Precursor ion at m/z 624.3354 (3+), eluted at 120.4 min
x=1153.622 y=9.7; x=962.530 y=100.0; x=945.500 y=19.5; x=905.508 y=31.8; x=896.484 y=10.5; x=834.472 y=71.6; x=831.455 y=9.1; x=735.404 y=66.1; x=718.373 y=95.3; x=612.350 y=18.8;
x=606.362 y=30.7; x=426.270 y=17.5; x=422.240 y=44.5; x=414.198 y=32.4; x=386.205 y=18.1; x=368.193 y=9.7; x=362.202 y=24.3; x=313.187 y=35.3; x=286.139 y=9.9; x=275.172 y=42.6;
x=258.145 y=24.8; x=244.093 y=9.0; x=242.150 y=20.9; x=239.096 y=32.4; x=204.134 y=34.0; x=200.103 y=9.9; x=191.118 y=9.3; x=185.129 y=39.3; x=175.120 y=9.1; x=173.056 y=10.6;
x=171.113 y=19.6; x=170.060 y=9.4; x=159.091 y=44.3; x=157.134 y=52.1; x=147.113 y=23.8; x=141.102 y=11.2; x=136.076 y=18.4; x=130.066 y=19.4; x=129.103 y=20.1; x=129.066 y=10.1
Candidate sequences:
  LAQLWWQNIGDALSGAK [0.90]
Theoretical neutral mass: 1869.9737 Da
Precursor mass error: +5.7 ppm
Matched intensity: 50%
Neutral mass: 1869.984 Da
Annotation:
int(GA) 129.066
y1-H2O 129.103
y1 147.113
a2 157.134
W immonium 159.091
int(IG) 171.113
int(GD) 173.056
b2 185.129
int(AQ) 200.103
int(QL) 242.150
int(GDA) 244.093
y3-NH3 258.145
y3 275.172
int(IGD) 286.139
b3 313.187
y4 362.202
b4 426.270
b5 612.350
y8 718.373
y9 831.455
y10 945.500
b9 1153.622

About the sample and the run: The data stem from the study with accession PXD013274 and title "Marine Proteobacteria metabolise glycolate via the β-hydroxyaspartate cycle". Biological source: Paracoccus denitrificans PD1222. Mid-exponential cells in minimal medium with succinate or glycolate; SDS lysis with heat and sonication, TCEP reduction, iodoacetamide alkylation, SP3 cleanup, trypsin digestion, C18 desalting; LC-MS/MS on Q Exactive. Peptides were generated by digestion with trypsin. MS/MS acquired on Q Exactive.